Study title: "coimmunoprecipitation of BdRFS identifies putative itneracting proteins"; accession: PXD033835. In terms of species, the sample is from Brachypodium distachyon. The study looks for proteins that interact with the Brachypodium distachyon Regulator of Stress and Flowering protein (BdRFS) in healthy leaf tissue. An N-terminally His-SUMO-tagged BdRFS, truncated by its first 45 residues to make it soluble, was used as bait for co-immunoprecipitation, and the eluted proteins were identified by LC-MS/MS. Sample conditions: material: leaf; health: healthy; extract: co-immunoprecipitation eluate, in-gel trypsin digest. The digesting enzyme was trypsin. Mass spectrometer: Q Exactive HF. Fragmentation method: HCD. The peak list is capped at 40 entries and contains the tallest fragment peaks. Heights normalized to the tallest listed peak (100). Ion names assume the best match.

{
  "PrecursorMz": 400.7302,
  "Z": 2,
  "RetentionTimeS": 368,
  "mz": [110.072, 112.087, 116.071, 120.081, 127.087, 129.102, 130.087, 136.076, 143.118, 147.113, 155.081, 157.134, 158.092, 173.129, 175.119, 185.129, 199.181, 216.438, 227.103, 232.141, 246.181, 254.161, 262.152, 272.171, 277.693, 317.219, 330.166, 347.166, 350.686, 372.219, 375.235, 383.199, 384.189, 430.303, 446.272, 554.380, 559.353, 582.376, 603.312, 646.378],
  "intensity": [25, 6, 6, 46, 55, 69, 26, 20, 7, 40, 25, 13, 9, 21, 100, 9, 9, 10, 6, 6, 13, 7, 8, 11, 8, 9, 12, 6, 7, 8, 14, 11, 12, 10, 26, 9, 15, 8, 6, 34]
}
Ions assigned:
129.102 → y1-H2O
127.087 → a2
147.113 → y1
646.378 → y6
130.087 → y1-NH3
155.081 → b2
246.181 → y2
330.166 → int(SEL)
430.303 → y4
317.219 → y3
372.219 → y7^2
Leading candidate: GPSELAVK
Match probability: 99%
Other contenders: none
Modifications: none | Theoretical neutral mass: 799.4440 Da | Error: +2.3 ppm | Bonds covered: 6 of 7 | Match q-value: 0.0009 | Protein match: Fructose-bisphosphate aldolase (LOC100836194, I1IN47) | Position in protein: 185-192 | Termini: one end was not made by the enzyme | Residues the ladder does not order: S3-E4